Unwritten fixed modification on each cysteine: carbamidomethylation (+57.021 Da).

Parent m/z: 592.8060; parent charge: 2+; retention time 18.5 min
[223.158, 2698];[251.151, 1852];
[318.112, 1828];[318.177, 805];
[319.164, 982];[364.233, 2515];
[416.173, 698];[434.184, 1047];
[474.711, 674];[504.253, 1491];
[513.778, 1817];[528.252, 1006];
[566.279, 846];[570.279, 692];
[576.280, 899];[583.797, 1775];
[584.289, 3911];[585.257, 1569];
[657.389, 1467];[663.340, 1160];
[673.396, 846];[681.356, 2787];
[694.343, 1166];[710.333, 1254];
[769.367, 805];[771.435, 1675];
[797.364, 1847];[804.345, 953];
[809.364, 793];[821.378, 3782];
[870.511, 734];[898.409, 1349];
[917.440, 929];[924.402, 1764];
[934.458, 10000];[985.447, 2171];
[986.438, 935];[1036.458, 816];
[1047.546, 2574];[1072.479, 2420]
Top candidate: HIISTEWNGK
Estimated probability: 99%
Modifications: none
Theoretical neutral mass: 1183.5986 Da
Measured neutral mass: 1183.597 Da
Order taken from the database: S4-E6, N8-K10
Ions assigned:
[223.158, 2698] a2;[251.151, 1852] b2;
[318.112, 1828] unknown;[318.177, 805] y3;
[319.164, 982] unknown;[364.233, 2515] b3;
[416.173, 698] unknown;[434.184, 1047] unknown;
[474.711, 674] unknown;[504.253, 1491] y4;
[513.778, 1817] unknown;[528.252, 1006] unknown;
[566.279, 846] unknown;[570.279, 692] unknown;
[576.280, 899] unknown;[583.797, 1775] precursor-H2O^2+;
[584.289, 3911] precursor-NH3^2+;[585.257, 1569] unknown;
[657.389, 1467] unknown;[663.340, 1160] b6-H2O;
[673.396, 846] unknown;[681.356, 2787] b6;
[694.343, 1166] unknown;[710.333, 1254] unknown;
[769.367, 805] unknown;[771.435, 1675] unknown;
[797.364, 1847] unknown;[804.345, 953] y7-NH3;
[809.364, 793] unknown;[821.378, 3782] y7;
[870.511, 734] unknown;[898.409, 1349] unknown;
[917.440, 929] y8-NH3;[924.402, 1764] unknown;
[934.458, 10000] y8;[985.447, 2171] unknown;
[986.438, 935] unknown;[1036.458, 816] unknown;
[1047.546, 2574] y9;[1072.479, 2420] unknown

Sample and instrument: The sample material stems from Flavobacterium sp. F52. Recorded for this sample: strain: DSM2064 (UW101); material: whole cells; medium: minimal A medium with xyloglucan. Enzymatic digestion was performed using trypsin. MS used: Orbitrap Fusion.